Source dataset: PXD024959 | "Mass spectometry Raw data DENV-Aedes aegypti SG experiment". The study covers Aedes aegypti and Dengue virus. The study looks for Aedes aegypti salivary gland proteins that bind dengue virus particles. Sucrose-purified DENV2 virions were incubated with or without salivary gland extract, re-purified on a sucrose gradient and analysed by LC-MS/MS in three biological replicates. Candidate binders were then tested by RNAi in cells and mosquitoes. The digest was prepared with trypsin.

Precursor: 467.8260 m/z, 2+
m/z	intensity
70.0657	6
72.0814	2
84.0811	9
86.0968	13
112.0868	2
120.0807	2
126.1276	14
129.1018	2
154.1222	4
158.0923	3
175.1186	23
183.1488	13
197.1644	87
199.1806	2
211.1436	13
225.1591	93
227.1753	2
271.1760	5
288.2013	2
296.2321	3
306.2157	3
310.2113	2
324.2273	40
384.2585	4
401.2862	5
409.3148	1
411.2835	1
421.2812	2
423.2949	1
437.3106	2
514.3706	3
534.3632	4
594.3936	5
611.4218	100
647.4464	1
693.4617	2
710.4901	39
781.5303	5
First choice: PLIPIILR, low, 50%; PLLPLLLR, low, 50%
The I/L forms fit the peaks equally well.
Observed mass: 933.637 Da
What each peak is (best match): 70.07 [Imm-P], 86.10 [Imm-L/I], 112.09 [Imm-R-NH3], 158.09 [y1-NH3], 175.12 [y1], 183.15 [a2], 199.18 [int LI-CO], 211.14 [b2], 227.18 [int LI], 271.18 [y2-NH3], 288.20 [y2], 296.23 [a3], 306.22 [y5^2], 324.23 [b3], 384.26 [y3-NH3], 401.29 [y3], 421.28 [b4], 437.31 [int LIPI], 514.37 [y4], 534.36 [b5], 594.39 [y5-NH3], 611.42 [y5], 647.45 [b6]